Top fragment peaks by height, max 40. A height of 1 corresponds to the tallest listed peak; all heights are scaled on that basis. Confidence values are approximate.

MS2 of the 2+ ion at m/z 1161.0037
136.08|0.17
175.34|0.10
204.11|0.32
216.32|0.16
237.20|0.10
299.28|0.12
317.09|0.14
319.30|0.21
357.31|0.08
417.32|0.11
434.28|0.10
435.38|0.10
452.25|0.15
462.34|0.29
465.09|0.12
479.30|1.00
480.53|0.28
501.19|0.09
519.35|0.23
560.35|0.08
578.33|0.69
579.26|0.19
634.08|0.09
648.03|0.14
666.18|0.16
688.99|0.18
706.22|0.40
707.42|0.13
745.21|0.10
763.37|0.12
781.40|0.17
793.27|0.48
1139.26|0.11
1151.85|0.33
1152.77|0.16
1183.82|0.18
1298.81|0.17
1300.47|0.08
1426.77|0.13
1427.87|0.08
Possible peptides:
  TGGTYGEDLGADYNLSQVC(cam)DGK at M+1 | 0.90
Share of listed intensity explained: 77%; Species: Mus musculus; Neutral mass: 2319.993 Da (M+1 peak); Residues whose order the peaks leave open: T1-G3, Y5-E7, G10-A11, N14-L15, G21-K22
Labelled peaks: [(204.11, "y2"), (319.30, "y3"), (479.30, "y4"), (578.33, "y5"), (706.22, "y6"), (793.27, "y7"), (1183.82, "y10"), (1298.81, "y11"), (1426.77, "y13"), (216.32, "b3"), (317.09, "b4"), (666.18, "b7"), (781.40, "b8"), (1300.47, "b13"), (560.35, "y5-H2O"), (299.28, "b4-H2O"), (519.35, "b6-H2O"), (763.37, "b8-H2O"), (452.25, "a5"), (462.34, "b5-H2O or y4-NH3"), (1151.85, "precursor-H2O++"), (136.08, "imm Y"), (579.26, "y5 M+1"), (707.42, "y6 M+1"), (1427.87, "y13 M+1")]

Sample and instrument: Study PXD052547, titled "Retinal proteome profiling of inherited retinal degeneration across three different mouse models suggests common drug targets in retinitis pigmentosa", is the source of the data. In terms of species, the sample is from Mus musculus. The study profiles the retinal proteome of three inherited retinal degeneration mouse models (rd10, RhoP23H/WT and Rpe65 knockout) against age- and sex-matched wild-type mice to find shared disease pathways and drug targets in retinitis pigmentosa. Cohorts were raised at two institutions and measured in three facilities with data-dependent or data-independent acquisition. The runs here are P23H heterozygous retinas from one data-dependent acquisition cohort. The protease here was trypsin. Fragmentation by HCD; spectra measured on Orbitrap Fusion Lumos. Fragment tolerance: 0.5 m/z.